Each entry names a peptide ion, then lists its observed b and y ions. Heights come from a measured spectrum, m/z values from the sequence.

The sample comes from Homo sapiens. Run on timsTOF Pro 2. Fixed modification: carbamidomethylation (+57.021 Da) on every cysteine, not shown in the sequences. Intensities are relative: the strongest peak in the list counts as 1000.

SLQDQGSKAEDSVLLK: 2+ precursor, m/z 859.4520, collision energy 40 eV
329.18 | 363 "b3"; 559.38 | 541 "y5"; 572.27 | 468 "b5"; 674.41 | 557 "y6";
716.32 | 492 "b7"; 803.45 | 573 "y7"; 844.42 | 541 "b8"; 874.49 | 814 "y8";
1044.50 | 1000 "b10"; 1146.64 | 541 "y11"; 1159.52 | 355 "b11"; 1458.71 | 516 "b14"

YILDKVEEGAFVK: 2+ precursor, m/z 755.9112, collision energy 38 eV
277.15 | 512 "b2"; 390.24 | 590 "b3"; 464.29 | 378 "y4"; 505.27 | 1000 "b4";
650.35 | 992 "y6"; 732.43 | 378 "b6"; 779.39 | 94 "y7"; 861.47 | 677 "b7";
878.46 | 914 "y8"; 990.51 | 756 "b8"; 1006.56 | 150 "y9"; 1047.54 | 929 "b9";
1121.58 | 213 "y10"; 1234.67 | 71 "y11"; 1265.64 | 465 "b11"

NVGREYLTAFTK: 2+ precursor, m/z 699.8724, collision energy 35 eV
395.23 | 327 "y3"; 466.27 | 289 "y4"; 832.43 | 407 "b7"; 1004.52 | 375 "b9";
1151.58 | 171 "b10"; 1185.63 | 109 "y10"; 1252.63 | 1000 "b11"

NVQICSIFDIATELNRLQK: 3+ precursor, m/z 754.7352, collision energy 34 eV
214.12 | 947 "b2"; 342.18 | 609 "b3"; 386.25 | 895 "y6++"; 388.26 | 526 "y3";
455.26 | 737 "b4"; 536.81 | 677 "y9++"; 593.35 | 662 "y10++"; 650.86 | 278 "y11++";
702.32 | 684 "b6"; 724.40 | 1000 "y12++"; 771.48 | 466 "y6"; 780.94 | 872 "y13++";
824.46 | 827 "y14++"; 900.53 | 639 "y7"; 904.47 | 594 "y15++"; 961.01 | 857 "y16++";
994.52 | 684 "b17++"; 1001.57 | 278 "y8"; 1025.04 | 797 "y17++"; 1072.61 | 526 "y9";
1074.58 | 797 "y18++"; 1185.69 | 496 "y10"

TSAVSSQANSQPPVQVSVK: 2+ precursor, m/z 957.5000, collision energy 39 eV
333.21 | 808 "y3"; 432.28 | 731 "y4"; 446.22 | 897 "b5"; 533.26 | 769 "b6";
560.34 | 1000 "y5"; 661.32 | 391 "b7"; 732.35 | 667 "b8"; 756.46 | 692 "y7";
846.40 | 154 "b9"; 853.51 | 667 "y8"; 933.43 | 308 "b10"; 981.57 | 340 "y9";
1061.49 | 564 "b11"; 1068.60 | 686 "y10"; 1253.68 | 231 "y12"; 1354.66 | 237 "b14";
1468.78 | 308 "y14"; 1581.79 | 301 "b16"

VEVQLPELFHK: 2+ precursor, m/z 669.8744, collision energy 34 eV
229.12 | 129 "b2"; 284.17 | 150 "y2"; 328.19 | 114 "b3"; 431.24 | 205 "y3";
456.25 | 216 "b4"; 544.32 | 114 "y4"; 569.33 | 137 "b5"; 673.37 | 134 "y5";
770.42 | 1000 "y6"; 883.50 | 219 "y7"; 1011.56 | 107 "y8"; 1055.58 | 134 "b9";
1110.63 | 230 "y9"; 1192.64 | 121 "b10"; 1239.67 | 71 "y10"

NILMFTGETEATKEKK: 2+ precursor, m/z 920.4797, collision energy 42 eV
472.26 | 1000 "b4"; 633.39 | 191 "y5"; 833.47 | 835 "y7"; 934.52 | 426 "y8";
1120.58 | 96 "y10"; 1136.53 | 896 "b10"; 1221.63 | 452 "y11"

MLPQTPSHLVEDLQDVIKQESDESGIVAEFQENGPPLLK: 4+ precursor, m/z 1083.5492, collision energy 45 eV
245.13 | 612 "b2"; 369.73 | 845 "y7++"; 373.28 | 566 "y3"; 470.24 | 512 "b4";
567.39 | 876 "y5"; 624.41 | 520 "y6"; 671.85 | 604 "y12++"; 721.39 | 744 "y13++";
738.45 | 558 "y7"; 867.49 | 659 "y8"; 902.45 | 1000 "b16++"; 995.55 | 674 "y9";
1015.51 | 837 "y19++"; 1104.59 | 233 "b10"; 1142.62 | 465 "y10"; 1271.66 | 442 "y11";
1342.70 | 481 "y12"; 1441.77 | 395 "y13"; 1445.71 | 271 "b26++"; 1495.24 | 582 "b27++"

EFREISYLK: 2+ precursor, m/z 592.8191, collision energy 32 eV
260.20 | 637 "y2"; 423.26 | 593 "y3"; 510.29 | 417 "y4"; 562.26 | 517 "b4";
623.38 | 170 "y5"; 675.35 | 583 "b5"; 752.42 | 533 "y6"; 762.38 | 1000 "b6";
925.44 | 577 "b7"; 1038.53 | 583 "b8"

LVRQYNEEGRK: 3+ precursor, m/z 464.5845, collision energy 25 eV
303.21 | 442 "y2"; 360.24 | 562 "y3"; 369.26 | 261 "b3"; 387.72 | 562 "b6++";
448.22 | 403 "y7++"; 452.24 | 620 "b7++"; 489.28 | 571 "y4"; 497.32 | 451 "b4";
590.30 | 1000 "y9++"; 618.32 | 478 "y5"; 639.83 | 726 "y10++"; 660.38 | 403 "b5";
732.36 | 407 "y6"; 774.43 | 119 "b6"; 903.47 | 566 "b7"; 1023.49 | 350 "y8"

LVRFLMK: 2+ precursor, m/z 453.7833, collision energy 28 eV
213.16 | 139 "b2"; 278.15 | 260 "y2"; 369.26 | 232 "b3"; 391.24 | 112 "y3";
516.33 | 260 "b4"; 538.31 | 37 "y4"; 629.41 | 865 "b5"; 694.41 | 327 "y5";
760.45 | 1000 "b6"; 793.48 | 301 "y6"

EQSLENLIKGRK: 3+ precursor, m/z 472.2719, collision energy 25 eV
357.75 | 385 "y6++"; 360.24 | 190 "y3"; 414.77 | 198 "y7++"; 479.30 | 280 "y8++";
488.33 | 363 "y4"; 535.84 | 275 "y9++"; 579.35 | 1000 "y10++"; 601.41 | 75 "y5";
634.85 | 260 "b11++"; 643.38 | 380 "y11++"; 714.50 | 224 "y6"; 814.39 | 113 "b7";
828.54 | 265 "y7"; 1070.67 | 146 "y9"

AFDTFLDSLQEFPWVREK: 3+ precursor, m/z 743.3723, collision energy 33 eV
407.73 | 1000 "y6++"; 432.26 | 830 "y3"; 435.19 | 815 "b4"; 481.27 | 570 "y7++";
545.79 | 896 "y8++"; 709.88 | 733 "y11++"; 767.39 | 726 "y12++"; 814.46 | 556 "y6";
823.93 | 496 "y13++"; 897.46 | 548 "y14++"; 947.99 | 496 "y15++"; 961.53 | 304 "y7";
1005.50 | 645 "y16++"; 1090.57 | 600 "y8"; 1218.63 | 481 "y9"; 1267.58 | 244 "b11";
1418.74 | 496 "y11"